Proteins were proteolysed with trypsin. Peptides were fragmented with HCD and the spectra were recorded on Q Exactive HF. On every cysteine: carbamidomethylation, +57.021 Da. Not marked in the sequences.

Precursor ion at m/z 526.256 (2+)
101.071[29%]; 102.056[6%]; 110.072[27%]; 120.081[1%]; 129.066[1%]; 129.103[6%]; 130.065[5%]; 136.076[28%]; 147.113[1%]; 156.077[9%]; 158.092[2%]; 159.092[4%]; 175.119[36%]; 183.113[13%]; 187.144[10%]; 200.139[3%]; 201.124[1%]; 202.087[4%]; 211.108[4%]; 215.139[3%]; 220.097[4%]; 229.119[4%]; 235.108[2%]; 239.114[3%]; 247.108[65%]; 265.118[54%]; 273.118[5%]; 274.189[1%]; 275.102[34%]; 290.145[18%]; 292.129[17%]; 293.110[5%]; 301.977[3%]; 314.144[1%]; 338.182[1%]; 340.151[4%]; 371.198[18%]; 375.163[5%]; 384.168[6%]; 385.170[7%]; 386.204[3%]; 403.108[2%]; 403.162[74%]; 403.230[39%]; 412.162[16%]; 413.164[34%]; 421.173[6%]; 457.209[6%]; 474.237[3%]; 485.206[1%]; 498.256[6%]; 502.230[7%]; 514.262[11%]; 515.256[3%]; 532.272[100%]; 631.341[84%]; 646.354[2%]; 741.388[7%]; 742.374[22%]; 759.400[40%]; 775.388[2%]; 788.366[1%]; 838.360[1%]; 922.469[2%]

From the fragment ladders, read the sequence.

Given a precursor m/z of 526.256 and a charge of 2+, the neutral mass equals 1050.497 Da.

Reading the y ions from the C-terminus, with water plus a proton (19.018) as the start:
y1 175.119: +156.101 = R
y2 290.145: +115.026 = D
y3 403.230: +113.085 = L/I
y4 532.272: +129.042 = E
y5 631.341: +99.069 = V
y6 759.400: +128.059 = Q
y7 922.469: +163.069 = Y
MH+ minus the last y ion: 129.04 = E

Reading the b ions from the N-terminus, with a proton (1.007) as the start:
b2 293.110: +292.103 = a gap consistent with E + Y
b3 421.173: +128.063 = Q

The spectrum matches EYQVELDR, whose calculated mass is 1050.498 Da. Note that the steps do not separate L from I.

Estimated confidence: very high
Identified fragments: 532.272 y4, 631.341 y5, 403.162 b3-H2O, 265.118 a2, 759.400 y6, 403.230 y3, 175.119 y1, 275.102 b2-H2O, 101.071 Q immonium, 136.076 Y immonium, 742.374 y6-NH3, 371.198 y6-H2O 2+, 290.145 y2, 292.129 int(YQ), 514.262 y4-H2O, 741.388 y6-H2O, 502.230 b4-H2O, 421.173 b3, 102.056 a1, 273.118 y2-NH3, 293.110 b2, 211.108 int(VE-H2O), 229.119 int(VE), 386.204 y3-NH3, 922.469 y7, 158.092 y1-NH3, 201.124 int(VE-CO)